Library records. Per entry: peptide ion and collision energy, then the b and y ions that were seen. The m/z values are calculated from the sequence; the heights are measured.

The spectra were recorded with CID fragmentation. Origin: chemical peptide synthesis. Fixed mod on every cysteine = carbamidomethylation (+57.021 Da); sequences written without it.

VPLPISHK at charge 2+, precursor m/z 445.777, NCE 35
147.1128 Th / 0.02 (y_1+)
197.1284 Th / 0.17 (b_2+)
291.1739 Th / 0.04 (y_5++)
310.2125 Th / 0.17 (b_3+)
347.7159 Th / 0.15 (y_6++)
371.2037 Th / 0.02 (y_3+)
372.7238 Th / 0.01 (b_7++)
396.2423 Th / 1.00 (y_7++)
484.2878 Th / 0.02 (y_4+)
520.3494 Th / 0.01 (b_5+)
581.3406 Th / 0.72 (y_5+)
694.4246 Th / 0.22 (y_6+)
744.4403 Th / 0.05 (b_7+)
791.4774 Th / 0.08 (y_7+)

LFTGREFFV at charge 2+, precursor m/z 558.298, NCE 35
261.1598 Th / 0.10 (b_2+)
265.1547 Th / 0.08 (y_2+)
362.2074 Th / 0.03 (b_3+)
412.2231 Th / 0.02 (y_3+)
419.2289 Th / 0.04 (b_4+)
426.2242 Th / 0.01 (b_7++)
428.2216 Th / 0.06 (y_7++)
499.7584 Th / 1.00 (b_8++)
501.7558 Th / 0.09 (y_8++)
541.2657 Th / 0.04 (y_4+)
575.3300 Th / 0.02 (b_5+)
704.3726 Th / 0.01 (b_6+)
754.3882 Th / 0.05 (y_6+)
851.4410 Th / 0.14 (b_7+)
855.4359 Th / 0.31 (y_7+)
998.5094 Th / 0.09 (b_8+)
1002.5043 Th / 0.02 (y_8+)

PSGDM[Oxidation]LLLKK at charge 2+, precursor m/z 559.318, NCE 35
185.0921 Th / 0.15 (b_2+)
242.1135 Th / 0.15 (b_3+)
275.2078 Th / 0.22 (y_2+)
357.1405 Th / 0.78 (b_4+)
381.2513 Th / 0.11 (y_6++)
388.2918 Th / 0.26 (y_3+)
438.7648 Th / 0.11 (y_7++)
467.2755 Th / 0.44 (y_8++)
486.2652 Th / 0.11 (b_9++)
501.3759 Th / 0.56 (y_4+)
504.1759 Th / 0.15 (b_5+)
510.7915 Th / 1.00 (y_9++)
614.4600 Th / 0.15 (y_5+)
617.2599 Th / 0.11 (b_6+)
730.3440 Th / 0.48 (b_7+)
761.4954 Th / 1.00 (y_6+)
843.4280 Th / 0.85 (b_8+)
876.5223 Th / 0.19 (y_7+)
933.5438 Th / 0.52 (y_8+)
971.5230 Th / 0.81 (b_9+)
1020.5758 Th / 0.44 (y_9+)

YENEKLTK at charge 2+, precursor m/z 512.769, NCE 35
147.1128 Th / 0.01 (y_1+)
245.1734 Th / 0.01 (y_4++)
248.1605 Th / 0.09 (y_2+)
293.1132 Th / 0.35 (b_2+)
361.2445 Th / 0.10 (y_3+)
366.7162 Th / 0.15 (y_6++)
407.1561 Th / 0.05 (b_3+)
431.2375 Th / 0.14 (y_7++)
439.7163 Th / 0.02 (b_7++)
489.3395 Th / 0.18 (y_4+)
536.1987 Th / 0.08 (b_4+)
618.3821 Th / 0.10 (y_5+)
664.2937 Th / 0.04 (b_5+)
732.4250 Th / 1.00 (y_6+)
777.3777 Th / 0.12 (b_6+)
861.4677 Th / 0.13 (y_7+)
878.4254 Th / 0.16 (b_7+)

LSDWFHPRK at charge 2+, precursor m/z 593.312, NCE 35
201.1234 Th / 0.02 (b_2+)
269.1664 Th / 0.04 (y_4++)
303.2139 Th / 0.05 (y_2+)
316.1503 Th / 0.08 (b_3+)
342.7007 Th / 0.02 (y_5++)
400.2667 Th / 0.87 (y_3+)
435.7403 Th / 0.78 (y_6++)
493.2538 Th / 0.26 (y_7++)
502.2296 Th / 0.08 (b_4+)
520.2590 Th / 0.26 (b_8++)
536.7698 Th / 0.28 (y_8++)
537.3256 Th / 1.00 (y_4+)
649.2980 Th / 0.12 (b_5+)
684.3940 Th / 0.41 (y_5+)
786.3569 Th / 0.62 (b_6+)
870.4733 Th / 0.12 (y_6+)
883.4097 Th / 0.03 (b_7+)
985.5002 Th / 0.10 (y_7+)
1039.5109 Th / 0.07 (b_8+)
1072.5323 Th / 0.02 (y_8+)

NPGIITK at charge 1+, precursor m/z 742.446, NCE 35
212.1030 Th / 0.03 (b_2+)
248.1605 Th / 0.09 (y_2+)
269.1244 Th / 0.24 (b_3+)
361.2445 Th / 0.38 (y_3+)
382.2085 Th / 0.57 (b_4+)
474.3286 Th / 0.23 (y_4+)
495.2926 Th / 0.67 (b_5+)
531.3501 Th / 0.88 (y_5+)
596.3402 Th / 0.42 (b_6+)
628.4028 Th / 1.00 (y_6+)